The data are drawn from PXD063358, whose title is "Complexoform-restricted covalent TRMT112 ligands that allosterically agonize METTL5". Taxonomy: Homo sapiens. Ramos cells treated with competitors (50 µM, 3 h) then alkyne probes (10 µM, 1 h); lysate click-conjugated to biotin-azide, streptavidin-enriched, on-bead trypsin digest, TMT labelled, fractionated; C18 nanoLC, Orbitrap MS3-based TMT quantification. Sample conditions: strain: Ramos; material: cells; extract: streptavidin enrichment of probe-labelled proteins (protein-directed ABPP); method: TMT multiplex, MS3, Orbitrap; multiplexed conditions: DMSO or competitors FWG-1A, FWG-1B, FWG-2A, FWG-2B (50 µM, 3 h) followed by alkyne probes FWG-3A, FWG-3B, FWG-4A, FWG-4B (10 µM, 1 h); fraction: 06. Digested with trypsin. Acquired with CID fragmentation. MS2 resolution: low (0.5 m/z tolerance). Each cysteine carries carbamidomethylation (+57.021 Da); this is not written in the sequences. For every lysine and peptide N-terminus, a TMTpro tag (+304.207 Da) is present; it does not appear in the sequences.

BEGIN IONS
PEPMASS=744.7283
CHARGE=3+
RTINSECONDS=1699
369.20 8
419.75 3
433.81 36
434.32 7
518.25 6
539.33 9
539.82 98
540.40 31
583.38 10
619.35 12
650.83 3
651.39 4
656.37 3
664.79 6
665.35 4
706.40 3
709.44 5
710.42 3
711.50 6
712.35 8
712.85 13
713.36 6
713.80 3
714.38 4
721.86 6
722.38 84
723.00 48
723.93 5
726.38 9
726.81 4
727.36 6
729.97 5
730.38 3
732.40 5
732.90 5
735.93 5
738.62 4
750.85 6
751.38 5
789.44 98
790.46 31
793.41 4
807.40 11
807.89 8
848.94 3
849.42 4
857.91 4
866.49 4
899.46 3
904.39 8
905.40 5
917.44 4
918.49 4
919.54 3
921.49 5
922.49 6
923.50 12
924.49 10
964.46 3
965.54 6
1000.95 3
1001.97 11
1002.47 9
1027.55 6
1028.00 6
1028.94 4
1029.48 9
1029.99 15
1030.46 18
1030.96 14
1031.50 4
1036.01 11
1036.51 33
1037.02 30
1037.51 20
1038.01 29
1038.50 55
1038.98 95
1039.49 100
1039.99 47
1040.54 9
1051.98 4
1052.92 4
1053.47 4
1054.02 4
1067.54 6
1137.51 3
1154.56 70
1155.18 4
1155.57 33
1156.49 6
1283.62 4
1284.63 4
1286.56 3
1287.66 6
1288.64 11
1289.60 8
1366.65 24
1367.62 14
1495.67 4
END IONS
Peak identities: 518.25 = y4, 619.35 = y5 +T, 732.40 = y6 +I, 789.44 = y7 +G, 904.39 = y8 +D, 1067.54 = y9 +Y, 1154.56 = y10 +S, 1366.65 = y12 +PD, 1495.67 = y13 +E, 866.49 = b2 +KE, 433.81 = b2²⁺, 539.82 = b4²⁺ +PD, 583.38 = b5²⁺ +S, 722.38 = b7²⁺ +YD, 807.40 = b9²⁺ +GI, 965.54 = b12²⁺ +TTN, 1029.99 = b13²⁺ +Q, 790.46 = y7 iso1, 905.40 = y8 iso1, 1367.62 = y12 iso1
Matches:
* KEPDSYDGITTNQR (99%)
Theoretical neutral mass: 2231.1679 Da; Precursor error: -2.2 ppm; Matched intensity: 37%; Backbone bonds with an ion: 11 of 13; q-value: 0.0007; Protein match: Purine nucleoside phosphorylase LACC1 (LACC1, Q8IV20); Species: Homo sapiens; Order not fixed by the main ion series: P3-D4, T11-N12